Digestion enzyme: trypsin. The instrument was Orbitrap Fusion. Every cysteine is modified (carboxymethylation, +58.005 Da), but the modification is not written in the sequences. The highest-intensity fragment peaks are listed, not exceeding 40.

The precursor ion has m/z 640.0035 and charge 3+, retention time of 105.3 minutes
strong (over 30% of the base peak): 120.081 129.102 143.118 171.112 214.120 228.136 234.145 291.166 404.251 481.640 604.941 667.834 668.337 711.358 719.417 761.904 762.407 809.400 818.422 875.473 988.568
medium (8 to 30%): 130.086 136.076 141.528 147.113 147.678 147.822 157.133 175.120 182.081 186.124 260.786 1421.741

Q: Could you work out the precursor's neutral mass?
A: 1916.989 Da, from (m/z − 1.00728) × 3.

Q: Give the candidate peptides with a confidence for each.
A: VALNVSCANLLDKDIGSK [firm]

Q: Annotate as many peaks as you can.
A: 147.113 = y1; 234.145 = y2; 291.166 = y3; 404.251 = y4; 762.407 = y7; 875.473 = y8; 988.568 = y9; 667.834 = y12²⁺; 711.358 = y13²⁺; 171.112 = b2; 129.102 = y1-H2O; 130.086 = y1-NH3; 809.400 = y15-NH3²⁺; 143.118 = a2; 186.124 = int NV-CO; 214.120 = int NV; 228.136 = int LN; 668.337 = y12²⁺ isotope

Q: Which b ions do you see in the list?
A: b2.

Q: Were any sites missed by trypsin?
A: 1 (after K13).